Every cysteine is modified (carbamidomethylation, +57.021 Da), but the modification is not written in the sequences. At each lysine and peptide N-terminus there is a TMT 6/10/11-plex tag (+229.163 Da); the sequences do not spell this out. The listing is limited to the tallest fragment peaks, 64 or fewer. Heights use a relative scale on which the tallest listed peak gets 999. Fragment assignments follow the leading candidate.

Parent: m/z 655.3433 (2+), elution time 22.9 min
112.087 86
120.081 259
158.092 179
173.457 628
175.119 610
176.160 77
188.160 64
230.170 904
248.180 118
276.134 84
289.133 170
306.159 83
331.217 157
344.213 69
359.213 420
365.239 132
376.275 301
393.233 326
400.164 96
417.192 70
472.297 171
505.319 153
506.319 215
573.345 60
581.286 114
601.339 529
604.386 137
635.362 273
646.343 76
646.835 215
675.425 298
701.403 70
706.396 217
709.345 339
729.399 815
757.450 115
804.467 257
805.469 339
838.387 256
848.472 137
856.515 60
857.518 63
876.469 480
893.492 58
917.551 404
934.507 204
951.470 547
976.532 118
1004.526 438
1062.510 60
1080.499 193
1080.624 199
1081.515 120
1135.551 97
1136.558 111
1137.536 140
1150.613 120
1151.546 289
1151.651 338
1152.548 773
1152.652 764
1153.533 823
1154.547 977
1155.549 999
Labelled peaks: y1 +R at 175.12; y2 +M at 306.16; y4 +FQ at 581.29; y5 +Q at 709.35; y6 +E at 838.39; y7 +L at 951.47; b1 +E at 359.21; b2 +L at 472.30; b3 +E at 601.34; b4 +Q at 729.40; b5 +F at 876.47; b6 +Q at 1004.53; y1-NH3 at 158.09; y2-NH3 at 289.13; y3-NH3 at 417.19; a1 at 331.22; a3 at 573.35; a4 at 701.40; a5 at 848.47; a6 at 976.53; precursor-H2O++ at 646.34; Imm-R-NH3 at 112.09; Imm-F at 120.08; tag ion at 230.17
Likeliest peptide: ELEQFQMR
How sure: almost certain, 99%
Modified residues: only the fixed ones; Molecular formula: C54[13C]4H93N14[15N]O17S; Calculated mass: 1308.6699 Da; Backbone bonds with an ion: 7 of 7; Source protein: Cilia- and flagella-associated protein 58 (CFAP58, Q5T655); Protein's organism: Homo sapiens; Order not fixed by the main ion series: none

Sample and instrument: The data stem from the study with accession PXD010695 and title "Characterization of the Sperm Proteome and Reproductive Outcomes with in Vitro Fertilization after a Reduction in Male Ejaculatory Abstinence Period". Taxonomy: Homo sapiens. Sample details: material: sperm from semen; clinical group: normal. Cleavage enzyme: trypsin. MS2 spectra: HCD, acquired on Orbitrap Fusion.